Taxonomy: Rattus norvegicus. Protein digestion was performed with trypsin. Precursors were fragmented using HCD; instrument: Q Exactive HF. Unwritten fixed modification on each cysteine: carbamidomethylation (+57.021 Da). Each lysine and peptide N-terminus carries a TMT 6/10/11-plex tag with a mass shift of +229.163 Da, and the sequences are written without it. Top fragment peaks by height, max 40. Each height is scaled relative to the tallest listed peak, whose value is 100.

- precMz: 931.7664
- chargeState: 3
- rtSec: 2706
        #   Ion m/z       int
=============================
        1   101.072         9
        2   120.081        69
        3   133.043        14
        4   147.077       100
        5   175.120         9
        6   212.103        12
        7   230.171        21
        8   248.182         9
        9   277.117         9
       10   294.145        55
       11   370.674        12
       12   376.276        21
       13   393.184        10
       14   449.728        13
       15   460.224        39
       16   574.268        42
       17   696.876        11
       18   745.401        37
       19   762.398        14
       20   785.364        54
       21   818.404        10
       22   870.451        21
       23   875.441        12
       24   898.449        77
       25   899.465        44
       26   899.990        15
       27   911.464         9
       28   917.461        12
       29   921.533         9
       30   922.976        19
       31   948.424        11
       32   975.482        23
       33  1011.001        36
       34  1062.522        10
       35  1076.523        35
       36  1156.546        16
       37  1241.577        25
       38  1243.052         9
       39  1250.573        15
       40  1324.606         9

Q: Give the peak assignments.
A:
101.072 imm(Q)
120.081 imm(F)
133.043 imm(C(cam))
147.077 y1
212.103 internal NP
230.171 cleaved tag
277.117 y2-NH3
294.145 y2
460.224 b2
574.268 b3
762.398 b11(2+)
785.364 b5
870.451 a6
875.441 b13(2+)
898.449 b6
948.424 y16(2+)
975.482 b15(2+)
1011.001 b16(2+)
1076.523 b17(2+)
1156.546 b18(2+)
1241.577 b20-H2O(2+)
1250.573 b20(2+)

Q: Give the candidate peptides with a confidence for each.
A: DDNPNLPPFQRPEAEAMCTSFQ (confidence 0.99)

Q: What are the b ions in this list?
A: b2, b3, b5, b6, b11, b13, b15, b16, b17, b18 and b20.

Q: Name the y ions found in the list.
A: y1, y2 and y16.

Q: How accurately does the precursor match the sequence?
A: m/z calculated: 931.7652. Resulting error: +1.3 ppm.